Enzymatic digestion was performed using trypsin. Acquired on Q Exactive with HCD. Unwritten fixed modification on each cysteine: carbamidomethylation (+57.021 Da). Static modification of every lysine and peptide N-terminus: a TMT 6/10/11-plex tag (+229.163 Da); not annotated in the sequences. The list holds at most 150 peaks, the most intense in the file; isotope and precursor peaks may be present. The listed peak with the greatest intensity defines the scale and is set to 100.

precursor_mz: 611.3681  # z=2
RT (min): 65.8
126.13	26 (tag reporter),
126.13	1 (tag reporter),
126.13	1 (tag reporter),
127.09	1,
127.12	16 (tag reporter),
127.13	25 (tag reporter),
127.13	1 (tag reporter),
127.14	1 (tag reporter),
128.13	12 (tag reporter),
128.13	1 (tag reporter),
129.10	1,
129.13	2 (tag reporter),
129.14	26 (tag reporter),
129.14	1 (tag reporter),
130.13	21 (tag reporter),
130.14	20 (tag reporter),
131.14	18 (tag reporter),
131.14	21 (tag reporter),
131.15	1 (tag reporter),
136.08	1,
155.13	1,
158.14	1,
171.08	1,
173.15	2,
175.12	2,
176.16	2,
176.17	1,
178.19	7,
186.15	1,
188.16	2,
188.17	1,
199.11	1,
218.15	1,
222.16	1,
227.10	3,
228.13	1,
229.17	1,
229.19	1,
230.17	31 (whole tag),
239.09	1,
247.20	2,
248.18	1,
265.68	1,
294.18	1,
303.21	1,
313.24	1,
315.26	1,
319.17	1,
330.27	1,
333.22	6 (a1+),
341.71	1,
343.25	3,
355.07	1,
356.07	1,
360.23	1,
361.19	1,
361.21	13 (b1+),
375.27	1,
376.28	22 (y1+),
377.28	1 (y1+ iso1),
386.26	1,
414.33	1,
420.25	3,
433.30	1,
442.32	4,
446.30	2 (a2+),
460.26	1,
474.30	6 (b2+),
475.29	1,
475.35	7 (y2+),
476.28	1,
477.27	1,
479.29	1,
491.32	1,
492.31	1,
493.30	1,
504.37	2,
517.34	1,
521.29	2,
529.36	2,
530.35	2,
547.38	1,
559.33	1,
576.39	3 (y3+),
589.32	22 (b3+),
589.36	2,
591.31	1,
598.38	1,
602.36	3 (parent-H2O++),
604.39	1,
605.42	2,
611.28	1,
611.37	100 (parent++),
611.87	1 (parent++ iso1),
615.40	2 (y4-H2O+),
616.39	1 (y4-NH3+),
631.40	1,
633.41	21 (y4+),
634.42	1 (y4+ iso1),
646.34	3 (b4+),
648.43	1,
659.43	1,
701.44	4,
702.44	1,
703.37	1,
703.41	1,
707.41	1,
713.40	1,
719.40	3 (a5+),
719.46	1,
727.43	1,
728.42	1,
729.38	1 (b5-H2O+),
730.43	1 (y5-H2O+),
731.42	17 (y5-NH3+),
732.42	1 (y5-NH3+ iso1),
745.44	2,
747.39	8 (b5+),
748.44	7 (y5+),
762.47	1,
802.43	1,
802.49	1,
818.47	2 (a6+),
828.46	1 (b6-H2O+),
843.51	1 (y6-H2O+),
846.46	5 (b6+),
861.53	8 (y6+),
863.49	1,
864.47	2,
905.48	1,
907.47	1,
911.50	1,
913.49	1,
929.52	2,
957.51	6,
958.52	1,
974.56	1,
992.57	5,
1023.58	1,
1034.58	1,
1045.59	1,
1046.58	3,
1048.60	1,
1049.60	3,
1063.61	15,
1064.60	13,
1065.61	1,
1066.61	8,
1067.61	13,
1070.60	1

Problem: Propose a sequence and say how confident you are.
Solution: {"MLDGTVK": "99%"}

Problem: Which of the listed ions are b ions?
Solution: b1, b2, b3, b4, b5 and b6.

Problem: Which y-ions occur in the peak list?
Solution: y1, y2, y3, y4, y5 and y6.

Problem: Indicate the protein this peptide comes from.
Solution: Talin-1 (TLN1, Q9Y490), residues 92 to 98.